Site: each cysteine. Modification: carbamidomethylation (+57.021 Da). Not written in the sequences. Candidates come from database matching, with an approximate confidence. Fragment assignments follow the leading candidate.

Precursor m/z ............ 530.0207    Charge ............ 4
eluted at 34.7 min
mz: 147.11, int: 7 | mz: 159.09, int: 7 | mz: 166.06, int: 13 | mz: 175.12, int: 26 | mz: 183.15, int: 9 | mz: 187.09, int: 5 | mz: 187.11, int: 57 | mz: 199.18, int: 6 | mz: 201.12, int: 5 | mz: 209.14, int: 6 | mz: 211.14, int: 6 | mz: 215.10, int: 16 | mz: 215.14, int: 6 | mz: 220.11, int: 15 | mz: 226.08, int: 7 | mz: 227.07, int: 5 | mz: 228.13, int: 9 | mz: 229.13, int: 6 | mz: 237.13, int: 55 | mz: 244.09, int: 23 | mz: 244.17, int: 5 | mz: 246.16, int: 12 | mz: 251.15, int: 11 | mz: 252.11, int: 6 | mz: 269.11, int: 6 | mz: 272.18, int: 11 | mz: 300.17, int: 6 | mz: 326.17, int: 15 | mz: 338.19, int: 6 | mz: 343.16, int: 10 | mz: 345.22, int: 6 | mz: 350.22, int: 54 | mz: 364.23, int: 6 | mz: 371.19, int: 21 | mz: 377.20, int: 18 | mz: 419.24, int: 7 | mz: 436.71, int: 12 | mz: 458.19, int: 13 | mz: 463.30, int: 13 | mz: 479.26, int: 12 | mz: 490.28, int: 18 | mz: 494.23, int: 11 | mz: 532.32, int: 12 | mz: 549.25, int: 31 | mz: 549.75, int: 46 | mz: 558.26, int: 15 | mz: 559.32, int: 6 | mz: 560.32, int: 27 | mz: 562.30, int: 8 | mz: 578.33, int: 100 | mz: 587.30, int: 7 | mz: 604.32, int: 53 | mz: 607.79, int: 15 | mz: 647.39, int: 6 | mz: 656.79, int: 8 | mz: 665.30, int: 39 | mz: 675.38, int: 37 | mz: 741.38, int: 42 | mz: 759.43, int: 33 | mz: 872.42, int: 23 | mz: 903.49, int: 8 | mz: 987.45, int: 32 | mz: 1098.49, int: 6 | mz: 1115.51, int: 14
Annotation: 175.12 [y1], 246.16 [y2], 377.20 [y3], 490.28 [y4], 604.32 [y5], 741.38 [y6], 371.19 [y6 2+], 872.42 [y7], 436.71 [y7 2+], 987.45 [y8], 494.23 [y8 2+], 1115.51 [y9], 558.26 [y9 2+], 607.79 [y10 2+], 665.30 [y11 2+], 237.13 [b2], 350.22 [b3], 463.30 [b4], 578.33 [b5], 675.38 [b6], 338.19 [b6 2+], 903.49 [b8], 229.13 [y2-NH3], 587.30 [y5-NH3], 1098.49 [y9-NH3], 549.25 [y9-H2O 2+], 549.75 [y9-NH3 2+], 656.79 [y11-NH3 2+], 560.32 [b5-H2O], 209.14 [a2], 647.39 [a6], 183.15 [int(PL-CO)], 187.11 [int(DV-CO)], 211.14 [int(PL)], 215.10 [int(DV)], 228.13 [int(VQ)], 244.09 [int(QD)], 251.15 [int(HL)], 252.11 [int(HN)], 269.11 [int(MH)], 326.17 [int(IDP)], 343.16 [int(DVQ)], 364.23 [int(HLI)], 458.19 [int(DVQD)], 479.26 [int(HLID)]
Proposed sequence: VHLIDPLDVQDMHNLMAR - 99%
Elemental formula: C91H149N27O27S2 | Matched intensity: 85% | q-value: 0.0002 | Taxon: Acetivibrio thermocellus | Neutral mass: 2116.054 Da | Order taken from the database: V1-H2

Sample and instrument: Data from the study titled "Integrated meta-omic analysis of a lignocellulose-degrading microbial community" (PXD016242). Experimental condition: organism: SEM1b microbial consortium (Ruminiclostridium thermocellum, Coprothermobacter proteolyticus, Methanothermobacter thermautotrophicus and others); material: cells from culture; medium: spruce cellulose medium; time: 13 h. Enzymatic digestion was performed using trypsin. The mass spectrometer used was Q Exactive, with HCD as the fragmentation method.